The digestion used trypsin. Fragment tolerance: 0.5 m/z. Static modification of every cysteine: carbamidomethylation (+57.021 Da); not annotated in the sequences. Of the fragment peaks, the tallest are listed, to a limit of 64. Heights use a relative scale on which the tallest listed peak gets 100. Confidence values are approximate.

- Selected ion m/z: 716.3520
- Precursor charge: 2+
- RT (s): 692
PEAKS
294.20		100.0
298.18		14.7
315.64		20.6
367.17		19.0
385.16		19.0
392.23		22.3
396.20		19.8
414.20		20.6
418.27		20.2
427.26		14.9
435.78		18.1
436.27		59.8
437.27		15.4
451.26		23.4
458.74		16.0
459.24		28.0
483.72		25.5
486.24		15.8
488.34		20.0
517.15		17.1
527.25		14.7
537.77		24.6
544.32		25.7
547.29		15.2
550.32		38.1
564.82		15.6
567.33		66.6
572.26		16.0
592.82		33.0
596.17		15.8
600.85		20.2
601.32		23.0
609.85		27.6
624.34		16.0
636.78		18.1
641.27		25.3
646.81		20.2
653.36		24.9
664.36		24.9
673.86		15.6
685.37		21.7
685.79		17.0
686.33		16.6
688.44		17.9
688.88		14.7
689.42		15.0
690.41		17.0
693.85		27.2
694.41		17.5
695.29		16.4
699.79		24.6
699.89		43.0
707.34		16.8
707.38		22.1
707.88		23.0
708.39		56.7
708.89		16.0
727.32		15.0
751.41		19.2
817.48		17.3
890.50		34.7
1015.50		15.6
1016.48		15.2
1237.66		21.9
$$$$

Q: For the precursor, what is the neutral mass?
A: The calculation (m/z − 1.00728) × 2 returns 1430.689 Da.

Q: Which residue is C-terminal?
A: It is arginine (R).

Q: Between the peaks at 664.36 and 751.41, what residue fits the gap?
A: The interval measures 87.05 and matches serine (S), residue mass 87.03.

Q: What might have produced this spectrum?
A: GHVSSVNSIDFNR [98%]

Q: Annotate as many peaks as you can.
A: 294.20 = b3+; 567.33 = b6+; 436.27 = y3+; 653.36 = a7+; 664.36 = y5+; 707.38 = prec-H2O++; 1237.66 = y11+; 418.27 = y3-H2O+; 751.41 = y6+; 437.27 = y3+ iso1

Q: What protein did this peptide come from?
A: Maintenance of telomere capping protein 5 (MTC5, Q03897), residues 199 to 211.

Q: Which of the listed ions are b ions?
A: b3 and b6.